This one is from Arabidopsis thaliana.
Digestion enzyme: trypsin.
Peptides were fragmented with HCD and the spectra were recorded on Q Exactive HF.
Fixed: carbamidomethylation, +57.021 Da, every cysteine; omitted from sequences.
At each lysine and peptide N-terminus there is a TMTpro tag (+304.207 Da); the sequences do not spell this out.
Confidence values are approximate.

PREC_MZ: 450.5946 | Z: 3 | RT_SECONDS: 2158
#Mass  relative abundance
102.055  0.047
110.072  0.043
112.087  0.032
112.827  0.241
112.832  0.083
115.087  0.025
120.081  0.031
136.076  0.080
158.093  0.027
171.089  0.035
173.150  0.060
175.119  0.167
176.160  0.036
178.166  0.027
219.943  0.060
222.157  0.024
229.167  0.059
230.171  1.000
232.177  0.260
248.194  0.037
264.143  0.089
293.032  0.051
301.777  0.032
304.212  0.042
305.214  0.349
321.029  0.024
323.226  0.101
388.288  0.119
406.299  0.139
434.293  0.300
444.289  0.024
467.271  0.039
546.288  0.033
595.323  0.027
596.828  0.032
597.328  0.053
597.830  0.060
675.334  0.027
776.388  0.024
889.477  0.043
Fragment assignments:
y1+ +R: 175.119
y4+ +EIE: 546.288
y5+ +E: 675.334
y6+ +T: 776.388
y7+ +L: 889.477
b5++: 467.271
y1-NH3+: 158.093
Imm-E: 102.055
Imm-R-NH3: 112.087
cleaved tag: 305.214
Assignment: RLTEEIER
Estimated confidence: probable
Could also be: nothing close
Error: -1.1 ppm
Cleavages seen: 6 of 7
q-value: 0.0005
Observed mass: 1348.762 Da
Order taken from the database: I6-E7